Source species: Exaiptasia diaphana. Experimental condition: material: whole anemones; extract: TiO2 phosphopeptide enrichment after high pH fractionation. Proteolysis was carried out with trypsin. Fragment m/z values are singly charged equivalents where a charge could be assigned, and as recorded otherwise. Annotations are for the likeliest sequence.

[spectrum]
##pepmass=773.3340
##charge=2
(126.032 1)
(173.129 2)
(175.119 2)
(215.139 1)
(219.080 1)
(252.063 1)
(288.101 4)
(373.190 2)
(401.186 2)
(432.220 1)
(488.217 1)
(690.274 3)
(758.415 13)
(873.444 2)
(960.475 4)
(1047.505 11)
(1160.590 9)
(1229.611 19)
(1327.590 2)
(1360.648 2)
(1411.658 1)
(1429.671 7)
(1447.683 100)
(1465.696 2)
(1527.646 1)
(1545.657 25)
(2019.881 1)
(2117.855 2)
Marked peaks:
175.119 y1
219.080 b2
288.101 b3-H3PO4
401.186 b4-H3PO4
432.220 y3
488.217 b5-H3PO4
690.274 b7-H3PO4
758.415 y6
873.444 y7
960.475 y8
1047.505 y9
1160.590 y10
1229.611 y11-H3PO4
1327.590 y11
1360.648 y12-H3PO4
1545.657 parent
Shortlist:
1) SMS[Phospho]LSSDPTKQER 99%
Modified residues: phosphorylation on S3
Precursor mass error: -0.5 ppm
Share of listed intensity explained: 46%
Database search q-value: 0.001
Observed mass: 1544.653 Da